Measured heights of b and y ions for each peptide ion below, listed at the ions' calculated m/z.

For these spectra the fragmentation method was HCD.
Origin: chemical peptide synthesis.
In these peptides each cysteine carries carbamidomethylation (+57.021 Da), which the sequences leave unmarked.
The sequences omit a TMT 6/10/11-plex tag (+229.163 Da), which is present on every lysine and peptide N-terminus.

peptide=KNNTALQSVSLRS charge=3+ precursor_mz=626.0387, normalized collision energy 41
MZ = 106.050; intensity = 3; annotation = y1
MZ = 262.151; intensity = 9; annotation = y2
MZ = 294.218; intensity = 15; annotation = b1^2
MZ = 351.239; intensity = 20; annotation = b2^2
MZ = 375.235; intensity = 15; annotation = y3
MZ = 408.261; intensity = 51; annotation = b3^2
MZ = 458.784; intensity = 81; annotation = b4^2
MZ = 462.267; intensity = 21; annotation = y4
MZ = 494.303; intensity = 100; annotation = b5^2
MZ = 550.845; intensity = 57; annotation = b6^2
MZ = 561.336; intensity = 23; annotation = y5
MZ = 587.428; intensity = 11; annotation = b1
MZ = 614.874; intensity = 47; annotation = b7^2
MZ = 648.367; intensity = 29; annotation = y6
MZ = 658.390; intensity = 31; annotation = b8^2
MZ = 701.471; intensity = 3; annotation = b2
MZ = 707.925; intensity = 3; annotation = b9^2
MZ = 776.426; intensity = 24; annotation = y7
MZ = 807.983; intensity = 5; annotation = b11^2
MZ = 815.514; intensity = 5; annotation = b3
MZ = 889.510; intensity = 18; annotation = y8
MZ = 916.562; intensity = 6; annotation = b4
MZ = 960.547; intensity = 17; annotation = y9
MZ = 987.599; intensity = 7; annotation = b5
MZ = 1061.595; intensity = 7; annotation = y10
MZ = 1100.683; intensity = 4; annotation = b6
MZ = 1175.638; intensity = 5; annotation = y11
MZ = 1289.681; intensity = 8; annotation = y12

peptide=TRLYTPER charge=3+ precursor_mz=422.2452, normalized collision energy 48
MZ = 175.119; intensity = 100; annotation = y1
MZ = 201.111; intensity = 4; annotation = y3^2
MZ = 244.163; intensity = 35; annotation = b2^2
MZ = 300.705; intensity = 7; annotation = b3^2
MZ = 304.162; intensity = 10; annotation = y2
MZ = 331.218; intensity = 17; annotation = b1
MZ = 382.237; intensity = 9; annotation = b4^2
MZ = 401.214; intensity = 34; annotation = y3
MZ = 432.761; intensity = 4; annotation = b5^2
MZ = 487.319; intensity = 2; annotation = b2
MZ = 502.262; intensity = 9; annotation = y4
MZ = 600.403; intensity = 1; annotation = b3
MZ = 665.325; intensity = 8; annotation = y5
MZ = 778.409; intensity = 4; annotation = y6

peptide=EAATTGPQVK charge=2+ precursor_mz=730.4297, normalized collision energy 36
MZ = 359.213; intensity = 57; annotation = b1
MZ = 376.276; intensity = 100; annotation = y1
MZ = 430.250; intensity = 55; annotation = b2
MZ = 475.344; intensity = 29; annotation = y2
MZ = 501.287; intensity = 58; annotation = b3
MZ = 602.335; intensity = 54; annotation = b4
MZ = 700.456; intensity = 54; annotation = y4
MZ = 703.382; intensity = 57; annotation = b5
MZ = 757.477; intensity = 68; annotation = y5
MZ = 760.404; intensity = 47; annotation = b6
MZ = 858.525; intensity = 49; annotation = y6
MZ = 959.572; intensity = 65; annotation = y7
MZ = 985.515; intensity = 46; annotation = b8
MZ = 1030.609; intensity = 37; annotation = y8
MZ = 1084.584; intensity = 40; annotation = b9
MZ = 1101.646; intensity = 44; annotation = y9

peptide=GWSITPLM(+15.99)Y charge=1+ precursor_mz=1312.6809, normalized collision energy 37
MZ = 287.192; intensity = 20; annotation = b1
MZ = 329.117; intensity = 7; annotation = y2
MZ = 442.201; intensity = 1; annotation = y3
MZ = 473.271; intensity = 35; annotation = b2
MZ = 539.253; intensity = 4; annotation = y4
MZ = 560.303; intensity = 100; annotation = b3
MZ = 640.301; intensity = 1; annotation = y5
MZ = 673.387; intensity = 53; annotation = b4
MZ = 774.435; intensity = 44; annotation = b5
MZ = 871.488; intensity = 2; annotation = b6
MZ = 984.572; intensity = 6; annotation = b7